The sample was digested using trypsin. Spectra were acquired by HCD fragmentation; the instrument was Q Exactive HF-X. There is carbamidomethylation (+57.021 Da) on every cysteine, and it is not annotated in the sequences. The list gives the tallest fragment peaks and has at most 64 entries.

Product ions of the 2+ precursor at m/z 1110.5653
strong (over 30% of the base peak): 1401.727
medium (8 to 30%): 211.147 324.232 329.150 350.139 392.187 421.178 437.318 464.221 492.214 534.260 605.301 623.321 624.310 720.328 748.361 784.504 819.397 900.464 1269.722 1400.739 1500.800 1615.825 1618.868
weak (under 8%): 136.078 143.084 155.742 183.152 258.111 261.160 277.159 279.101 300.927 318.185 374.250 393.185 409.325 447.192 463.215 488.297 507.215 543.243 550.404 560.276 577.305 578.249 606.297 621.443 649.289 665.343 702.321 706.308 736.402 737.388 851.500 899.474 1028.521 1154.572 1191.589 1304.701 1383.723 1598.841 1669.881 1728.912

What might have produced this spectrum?
AAADYLDVPLYQYLGGFN[+0.9840]TK (0.85); else AAADYLDVPLYQ[+0.9840]YLGGFNTK (0.15)

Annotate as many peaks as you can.
136.078 -> imm. Y; 143.084 -> b2; 183.152 -> internal PL-CO; 211.147 -> internal PL; 258.111 -> internal AAD; 277.159 -> internal YL; 279.101 -> internal DY; 329.150 -> b4; 350.139 -> internal ADY; 392.187 -> internal DYL; 421.178 -> internal AADY; 464.221 -> a5; 492.214 -> b5; 507.215 -> internal DYLD; 577.305 -> a6; 605.301 -> b6; 606.297 -> y6-H2O; 624.310 -> y6; 665.343 -> internal PLYQY; 702.321 -> b7-H2O; 720.328 -> b7; 737.388 -> y7; 819.397 -> b8; 900.464 -> y8; 1028.521 -> y9; 1191.589 -> y10; 1383.723 -> y12-H2O; 1401.727 -> y12; 1500.800 -> y13; 1615.825 -> y14; 1728.912 -> y15